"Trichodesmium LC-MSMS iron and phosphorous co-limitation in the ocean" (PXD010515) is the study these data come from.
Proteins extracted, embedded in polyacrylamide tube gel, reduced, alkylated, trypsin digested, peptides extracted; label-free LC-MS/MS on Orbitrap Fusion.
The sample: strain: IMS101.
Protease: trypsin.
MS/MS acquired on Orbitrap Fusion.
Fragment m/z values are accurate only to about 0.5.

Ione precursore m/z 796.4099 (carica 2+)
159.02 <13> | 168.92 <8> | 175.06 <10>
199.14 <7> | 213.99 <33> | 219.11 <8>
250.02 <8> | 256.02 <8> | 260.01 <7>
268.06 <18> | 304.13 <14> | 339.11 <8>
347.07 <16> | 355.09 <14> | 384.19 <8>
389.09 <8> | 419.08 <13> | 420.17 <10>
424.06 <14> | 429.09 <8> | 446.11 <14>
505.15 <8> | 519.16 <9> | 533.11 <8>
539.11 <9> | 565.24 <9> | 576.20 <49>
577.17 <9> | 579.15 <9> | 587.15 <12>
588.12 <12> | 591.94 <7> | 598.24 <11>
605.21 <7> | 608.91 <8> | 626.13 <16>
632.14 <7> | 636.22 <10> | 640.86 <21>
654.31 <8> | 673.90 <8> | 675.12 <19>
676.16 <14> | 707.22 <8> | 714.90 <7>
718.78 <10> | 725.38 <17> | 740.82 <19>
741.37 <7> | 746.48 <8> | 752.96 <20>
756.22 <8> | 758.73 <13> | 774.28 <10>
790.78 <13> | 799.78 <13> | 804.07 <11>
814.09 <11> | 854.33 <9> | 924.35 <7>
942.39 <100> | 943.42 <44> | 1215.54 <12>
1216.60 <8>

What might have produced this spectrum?
VNYSWPAVVGTEAAK
Posterior probability: 99%

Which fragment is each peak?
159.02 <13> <imm. W> | 168.92 <8> <?> | 175.06 <10> <?>
199.14 <7> <?> | 213.99 <33> <b2> | 219.11 <8> <?>
250.02 <8> <?> | 256.02 <8> <?> | 260.01 <7> <?>
268.06 <18> <?> | 304.13 <14> <?> | 339.11 <8> <?>
347.07 <16> <?> | 355.09 <14> <?> | 384.19 <8> <?>
389.09 <8> <?> | 419.08 <13> <?> | 420.17 <10> <?>
424.06 <14> <?> | 429.09 <8> <?> | 446.11 <14> <b4-H2O>
505.15 <8> <?> | 519.16 <9> <y5> | 533.11 <8> <?>
539.11 <9> <?> | 565.24 <9> <?> | 576.20 <49> <y6>
577.17 <9> <y6 iso1> | 579.15 <9> <?> | 587.15 <12> <?>
588.12 <12> <?> | 591.94 <7> <?> | 598.24 <11> <?>
605.21 <7> <?> | 608.91 <8> <?> | 626.13 <16> <?>
632.14 <7> <b5-H2O> | 636.22 <10> <?> | 640.86 <21> <?>
654.31 <8> <?> | 673.90 <8> <?> | 675.12 <19> <y7>
676.16 <14> <?> | 707.22 <8> <?> | 714.90 <7> <?>
718.78 <10> <?> | 725.38 <17> <?> | 740.82 <19> <?>
741.37 <7> <?> | 746.48 <8> <?> | 752.96 <20> <?>
756.22 <8> <y8-H2O> | 758.73 <13> <?> | 774.28 <10> <y8>
790.78 <13> <?> | 799.78 <13> <?> | 804.07 <11> <?>
814.09 <11> <?> | 854.33 <9> <?> | 924.35 <7> <y10-H2O>
942.39 <100> <y10> | 943.42 <44> <y10 iso1> | 1215.54 <12> <y12>
1216.60 <8> <y12 iso1>

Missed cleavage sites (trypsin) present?
No missed cleavages.